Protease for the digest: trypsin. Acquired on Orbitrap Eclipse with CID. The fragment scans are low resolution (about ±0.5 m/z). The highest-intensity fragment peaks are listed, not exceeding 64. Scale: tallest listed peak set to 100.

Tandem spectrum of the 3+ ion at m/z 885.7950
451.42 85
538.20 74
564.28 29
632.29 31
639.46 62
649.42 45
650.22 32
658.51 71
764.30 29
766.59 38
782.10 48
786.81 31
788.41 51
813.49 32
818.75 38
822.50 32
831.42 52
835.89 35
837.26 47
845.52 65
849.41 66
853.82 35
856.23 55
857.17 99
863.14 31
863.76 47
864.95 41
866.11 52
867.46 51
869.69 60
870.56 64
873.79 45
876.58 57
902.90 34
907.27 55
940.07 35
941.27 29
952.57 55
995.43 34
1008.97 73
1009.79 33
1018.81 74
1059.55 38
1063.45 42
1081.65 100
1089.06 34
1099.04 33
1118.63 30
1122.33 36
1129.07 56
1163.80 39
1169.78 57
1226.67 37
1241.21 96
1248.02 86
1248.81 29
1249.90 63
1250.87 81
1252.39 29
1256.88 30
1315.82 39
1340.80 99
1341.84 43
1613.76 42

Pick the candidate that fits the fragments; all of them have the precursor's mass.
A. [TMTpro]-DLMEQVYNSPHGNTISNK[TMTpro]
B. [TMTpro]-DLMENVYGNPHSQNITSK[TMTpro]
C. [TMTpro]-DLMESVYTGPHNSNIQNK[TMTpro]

Candidate B. The counts of b and y ions that match are 5 for A, 16 for B and 2 for C.

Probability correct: 0.99
Fragment annotation: {"451.42": "y(1)", "538.20": "y(2)", "639.46": "y(3)", "1081.65": "y(7)", "1315.82": "y(9)", "658.51": "y(9)(2+)", "1118.63": "y(17)(2+)", "1169.78": "b(7)", "1226.67": "b(8)", "1340.80": "b(9)", "831.42": "b(12)(2+)", "952.57": "b(14)(2+)", "1008.97": "b(15)(2+)", "1059.55": "b(16)(2+)", "1341.84": "b(9) iso1"}